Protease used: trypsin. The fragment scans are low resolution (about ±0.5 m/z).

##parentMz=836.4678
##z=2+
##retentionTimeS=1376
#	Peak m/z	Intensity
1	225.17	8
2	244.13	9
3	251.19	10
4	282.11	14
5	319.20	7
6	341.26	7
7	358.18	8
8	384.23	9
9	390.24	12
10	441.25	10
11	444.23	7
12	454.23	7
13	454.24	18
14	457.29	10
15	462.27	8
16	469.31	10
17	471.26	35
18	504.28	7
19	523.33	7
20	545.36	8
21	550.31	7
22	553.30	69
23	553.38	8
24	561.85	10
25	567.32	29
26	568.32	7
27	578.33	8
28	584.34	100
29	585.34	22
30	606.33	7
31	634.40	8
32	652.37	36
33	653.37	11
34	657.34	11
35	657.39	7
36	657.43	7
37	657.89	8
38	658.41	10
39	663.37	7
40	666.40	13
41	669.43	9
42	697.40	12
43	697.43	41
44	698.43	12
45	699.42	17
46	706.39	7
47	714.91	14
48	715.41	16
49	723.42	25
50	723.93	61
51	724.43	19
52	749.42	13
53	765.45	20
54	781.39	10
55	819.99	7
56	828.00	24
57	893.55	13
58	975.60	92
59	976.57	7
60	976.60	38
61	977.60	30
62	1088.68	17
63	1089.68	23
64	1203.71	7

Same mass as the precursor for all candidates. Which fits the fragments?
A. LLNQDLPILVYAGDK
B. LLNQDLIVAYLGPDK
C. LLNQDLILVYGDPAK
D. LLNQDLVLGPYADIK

The answer is A, LLNQDLPILVYAGDK. Count of matched b and y ions: 14 for A, 9 for B, 10 for C and 10 for D.

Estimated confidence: 99%
Interpreted peaks: 244.13 y2-H2O | 319.20 y3 | 341.26 b3 | 390.24 y4 | 441.25 a4 | 469.31 b4 | 553.30 y5 | 567.32 b5-NH3 | 568.32 b5-NH3 isotope | 584.34 b5 | 585.34 b5 isotope | 634.40 y6-H2O | 652.37 y6 | 653.37 y6 isotope | 657.39 y12-H2O++ | 666.40 y12++ | 669.43 a6 | 697.43 b6 | 698.43 b6 isotope | 723.42 y13++ | 765.45 y7 | 975.60 y9 | 976.57 y9 isotope | 1088.68 y10 | 1203.71 y11